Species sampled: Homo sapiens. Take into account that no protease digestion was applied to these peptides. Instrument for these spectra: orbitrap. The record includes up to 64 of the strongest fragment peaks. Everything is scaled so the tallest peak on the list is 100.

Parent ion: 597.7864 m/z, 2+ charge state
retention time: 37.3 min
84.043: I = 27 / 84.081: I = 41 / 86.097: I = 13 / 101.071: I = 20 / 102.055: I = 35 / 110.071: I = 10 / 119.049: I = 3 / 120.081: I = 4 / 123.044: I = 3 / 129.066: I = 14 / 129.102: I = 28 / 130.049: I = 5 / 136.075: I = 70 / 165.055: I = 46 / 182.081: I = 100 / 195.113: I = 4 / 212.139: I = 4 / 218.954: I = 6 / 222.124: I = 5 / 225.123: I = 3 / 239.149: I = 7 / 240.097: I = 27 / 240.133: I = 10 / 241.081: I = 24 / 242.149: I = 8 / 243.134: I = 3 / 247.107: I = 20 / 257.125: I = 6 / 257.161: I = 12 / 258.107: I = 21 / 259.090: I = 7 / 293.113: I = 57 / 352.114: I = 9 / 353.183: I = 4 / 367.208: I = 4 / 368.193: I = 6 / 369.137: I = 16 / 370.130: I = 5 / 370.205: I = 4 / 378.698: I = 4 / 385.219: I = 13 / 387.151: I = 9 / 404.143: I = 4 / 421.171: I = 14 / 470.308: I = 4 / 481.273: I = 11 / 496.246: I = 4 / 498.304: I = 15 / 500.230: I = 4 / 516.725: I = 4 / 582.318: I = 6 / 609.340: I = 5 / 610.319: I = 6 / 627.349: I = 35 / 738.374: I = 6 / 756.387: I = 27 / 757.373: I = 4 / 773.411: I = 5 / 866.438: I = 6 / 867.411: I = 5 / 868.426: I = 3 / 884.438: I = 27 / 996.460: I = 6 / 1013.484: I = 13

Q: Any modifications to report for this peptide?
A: Negative.

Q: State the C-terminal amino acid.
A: That is tyrosine (Y).

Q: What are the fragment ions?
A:
182.081 → y1
257.161 → b2
385.219 → b3
498.304 → b4
627.349 → b5
756.387 → b6
378.698 → b6^2
884.438 → b7
1013.484 → b8
293.113 → y2-H2O
421.171 → y3-H2O
239.149 → b2-H2O
240.133 → b2-NH3
367.208 → b3-H2O
368.193 → b3-NH3
481.273 → b4-NH3
609.340 → b5-H2O
610.319 → b5-NH3
738.374 → b6-H2O
866.438 → b7-H2O
867.411 → b7-NH3
996.460 → b8-NH3
470.308 → a4
225.123 → internal LE-H2O
240.097 → internal EQ-H2O
242.149 → internal QL
243.134 → internal LE
257.125 → internal QQ
258.107 → internal EQ
369.137 → internal EEQ-H2O
387.151 → internal EEQ
84.081 → imm K-NH3
86.097 → imm L/I
101.071 → imm Q
102.055 → imm E
136.075 → imm Y

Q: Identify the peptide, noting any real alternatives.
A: KQQLEEQEY
Estimated confidence: 99%